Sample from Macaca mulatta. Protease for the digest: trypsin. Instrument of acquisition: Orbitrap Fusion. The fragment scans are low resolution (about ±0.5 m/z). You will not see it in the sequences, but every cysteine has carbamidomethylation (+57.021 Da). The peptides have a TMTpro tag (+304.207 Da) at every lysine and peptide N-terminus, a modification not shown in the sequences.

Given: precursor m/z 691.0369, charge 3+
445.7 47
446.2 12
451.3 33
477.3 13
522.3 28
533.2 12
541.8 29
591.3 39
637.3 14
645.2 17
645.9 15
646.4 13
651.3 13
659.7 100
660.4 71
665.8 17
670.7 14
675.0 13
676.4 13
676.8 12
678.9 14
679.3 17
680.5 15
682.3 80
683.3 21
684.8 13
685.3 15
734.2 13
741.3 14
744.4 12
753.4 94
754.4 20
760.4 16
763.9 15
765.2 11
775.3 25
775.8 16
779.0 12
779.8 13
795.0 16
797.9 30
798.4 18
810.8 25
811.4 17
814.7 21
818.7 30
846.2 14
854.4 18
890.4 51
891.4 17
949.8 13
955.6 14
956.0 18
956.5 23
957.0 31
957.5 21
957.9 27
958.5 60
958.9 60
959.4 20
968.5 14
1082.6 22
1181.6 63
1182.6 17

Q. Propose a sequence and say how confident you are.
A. GDYTLNNVHACAK
Estimated probability: 99%

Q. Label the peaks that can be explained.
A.
y1: 451.3
y2: 522.3
y3: 682.3
y4: 753.4
y5: 890.4
y5^2+: 445.7
y9^2+: 665.8
y11^2+: 797.9
b2: 477.3
b4: 741.3
b5: 854.4
b6: 968.5
b7: 1082.6
b7^2+: 541.8
b8: 1181.6
b8^2+: 591.3
b9^2+: 659.7
b11^2+: 775.3
b12^2+: 810.8
precursor-18^3+: 685.3
y3 isotope: 683.3
y4 isotope: 754.4
y5 isotope: 891.4
b8 isotope: 1182.6

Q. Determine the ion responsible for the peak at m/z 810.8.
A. m/z 810.8 is labelled b12^2+, which refers to the first 12 residues (GDYTLNNVHACA), charge 2+.

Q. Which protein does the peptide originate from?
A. Complement component C8 beta chain (EGK_00817, G7MH97), residues 368 to 380; it is shared, with other genes numbering 1.

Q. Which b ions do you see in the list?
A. b2, b4, b5, b6, b7, b8, b9, b11 and b12.

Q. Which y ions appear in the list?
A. y1, y2, y3, y4, y5, y9 and y11.